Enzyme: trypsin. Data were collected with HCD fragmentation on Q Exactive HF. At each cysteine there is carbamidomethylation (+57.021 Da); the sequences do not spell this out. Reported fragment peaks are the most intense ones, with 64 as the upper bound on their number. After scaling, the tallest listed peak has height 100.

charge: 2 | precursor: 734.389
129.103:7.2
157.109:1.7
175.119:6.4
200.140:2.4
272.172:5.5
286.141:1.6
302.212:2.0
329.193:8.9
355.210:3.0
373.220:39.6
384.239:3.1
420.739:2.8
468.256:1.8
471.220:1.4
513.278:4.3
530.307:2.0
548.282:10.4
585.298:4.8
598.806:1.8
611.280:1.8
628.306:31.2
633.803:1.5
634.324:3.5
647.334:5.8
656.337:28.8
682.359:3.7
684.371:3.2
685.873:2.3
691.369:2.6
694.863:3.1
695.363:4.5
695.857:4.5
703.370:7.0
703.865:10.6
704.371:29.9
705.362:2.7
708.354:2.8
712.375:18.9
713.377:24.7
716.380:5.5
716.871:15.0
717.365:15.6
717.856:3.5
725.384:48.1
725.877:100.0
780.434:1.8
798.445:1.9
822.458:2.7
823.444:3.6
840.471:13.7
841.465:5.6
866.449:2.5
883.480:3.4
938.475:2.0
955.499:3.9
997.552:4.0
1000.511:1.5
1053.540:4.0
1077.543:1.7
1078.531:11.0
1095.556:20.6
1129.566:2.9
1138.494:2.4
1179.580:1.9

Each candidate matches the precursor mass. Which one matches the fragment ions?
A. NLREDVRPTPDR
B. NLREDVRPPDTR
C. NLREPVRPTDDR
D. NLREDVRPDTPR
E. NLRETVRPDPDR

D, which is NLREDVRPDTPR. Matched b and y ions: 10 for A, 10 for B, 6 for C, 15 for D and 5 for E.

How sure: 99%
Matched peaks: 157.109 is y1-H2O | 175.119 is y1 | 200.140 is a2 | 272.172 is y2 | 355.210 is y3-H2O | 373.220 is y3 | 384.239 is b3 | 420.739 is y7^2 | 468.256 is int. DVRP | 471.220 is y4-NH3 | 513.278 is b4 | 548.282 is b9^2 | 585.298 is y5 | 598.806 is b10^2 | 611.280 is b5-NH3 | 628.306 is b5 | 647.334 is b11^2 | 725.384 is parent-H2O^2 | 725.877 is parent-NH3^2 | 822.458 is y7-H2O | 823.444 is y7-NH3 | 840.471 is y7 | 866.449 is b7-NH3 | 883.480 is b7 | 938.475 is y8-NH3 | 955.499 is y8 | 1077.543 is b9-H2O | 1078.531 is b9-NH3 | 1095.556 is b9 | 1179.580 is b10-NH3